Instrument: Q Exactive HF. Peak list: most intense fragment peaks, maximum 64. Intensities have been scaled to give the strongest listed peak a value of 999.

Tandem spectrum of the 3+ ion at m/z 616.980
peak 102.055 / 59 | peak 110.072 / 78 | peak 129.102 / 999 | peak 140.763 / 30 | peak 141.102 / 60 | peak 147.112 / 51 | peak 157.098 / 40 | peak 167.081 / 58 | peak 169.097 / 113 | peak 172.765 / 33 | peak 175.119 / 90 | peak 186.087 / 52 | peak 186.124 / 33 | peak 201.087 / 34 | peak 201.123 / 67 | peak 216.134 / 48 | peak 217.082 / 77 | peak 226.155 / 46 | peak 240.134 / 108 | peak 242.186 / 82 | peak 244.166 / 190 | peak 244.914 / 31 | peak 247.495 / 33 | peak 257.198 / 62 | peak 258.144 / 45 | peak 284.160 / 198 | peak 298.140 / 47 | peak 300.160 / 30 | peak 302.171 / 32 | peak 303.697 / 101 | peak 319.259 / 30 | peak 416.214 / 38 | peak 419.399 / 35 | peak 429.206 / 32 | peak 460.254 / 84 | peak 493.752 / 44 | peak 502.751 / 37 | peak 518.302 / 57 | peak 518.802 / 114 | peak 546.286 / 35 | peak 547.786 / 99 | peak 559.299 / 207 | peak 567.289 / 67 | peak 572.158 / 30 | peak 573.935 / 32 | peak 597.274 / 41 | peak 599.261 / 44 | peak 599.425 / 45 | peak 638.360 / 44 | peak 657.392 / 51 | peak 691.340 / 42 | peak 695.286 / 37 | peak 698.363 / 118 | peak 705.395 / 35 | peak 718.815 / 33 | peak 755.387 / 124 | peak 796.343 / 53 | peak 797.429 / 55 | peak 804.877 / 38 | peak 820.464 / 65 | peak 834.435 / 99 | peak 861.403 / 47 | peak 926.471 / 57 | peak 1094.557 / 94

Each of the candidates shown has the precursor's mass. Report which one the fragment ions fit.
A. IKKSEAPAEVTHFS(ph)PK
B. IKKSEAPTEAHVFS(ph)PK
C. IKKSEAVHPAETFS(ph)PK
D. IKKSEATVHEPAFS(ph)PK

Option A. Series b and y, matched ions: 6 for A, 4 for B, 4 for C and 4 for D.

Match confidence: 0.99
Ions assigned: y1-H2O (129.102), y2 (244.166), y14-H3PO4++ (755.387), y6-H3PO4 (698.363), int(APA) (240.134), y10-H3PO4++ (547.786), y10-H3PO4 (1094.557), y4-H3PO4 (460.254), b2 (242.186), immonium H (110.072), immonium E (102.055), b10-H2O++ (518.302), y8-H3PO4 (926.471), y7-H3PO4 (797.429), y6 (796.343), b6 (657.392), y1 (147.112), int(EAP) (298.140), y2-H2O (226.155), y13-H3PO4++ (691.340), y3-H3PO4++ (157.098), int(KSEA) (416.214), y5 (695.286), int(AEV) (300.160)